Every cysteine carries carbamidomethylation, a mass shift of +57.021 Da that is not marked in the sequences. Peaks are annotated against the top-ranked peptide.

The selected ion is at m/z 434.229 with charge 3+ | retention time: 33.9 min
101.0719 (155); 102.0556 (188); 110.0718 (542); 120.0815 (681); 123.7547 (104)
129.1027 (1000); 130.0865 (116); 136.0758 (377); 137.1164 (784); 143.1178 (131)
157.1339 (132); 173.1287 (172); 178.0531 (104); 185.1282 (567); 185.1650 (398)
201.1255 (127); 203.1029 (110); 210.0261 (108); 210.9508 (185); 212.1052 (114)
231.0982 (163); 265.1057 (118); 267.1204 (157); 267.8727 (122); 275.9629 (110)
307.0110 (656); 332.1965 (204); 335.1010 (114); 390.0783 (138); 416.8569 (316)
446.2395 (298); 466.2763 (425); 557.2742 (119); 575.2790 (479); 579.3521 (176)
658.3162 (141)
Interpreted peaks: y1 at 185.1282 | y2 at 332.1965 | y3 at 446.2395 | y4 at 575.2790 | b4 at 466.2763 | y4-H2O at 557.2742 | y5-CH4SO at 658.3162 | immonium E at 102.0556 | immonium F at 120.0815
Interpretation: K[+8.0142]TEVLM[+15.9949]ENFR[+10.0083] (very strong)
Modifications: a heavy SILAC label on K1, oxidation on M6 and a heavy SILAC label on R10
Bonds covered: 5 of 9
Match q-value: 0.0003

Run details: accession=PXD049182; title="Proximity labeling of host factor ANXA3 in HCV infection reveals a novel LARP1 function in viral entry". Recorded for this sample: organism: Homo sapiens; hepatitis C virus; strain: Huh7.5; material: cell lysate streptavidin pull-down; extract: biotinylated proteins, streptavidin enrichment, in-gel trypsin digest. enzyme=trypsin. Spectra were acquired by HCD fragmentation; the instrument was Q Exactive.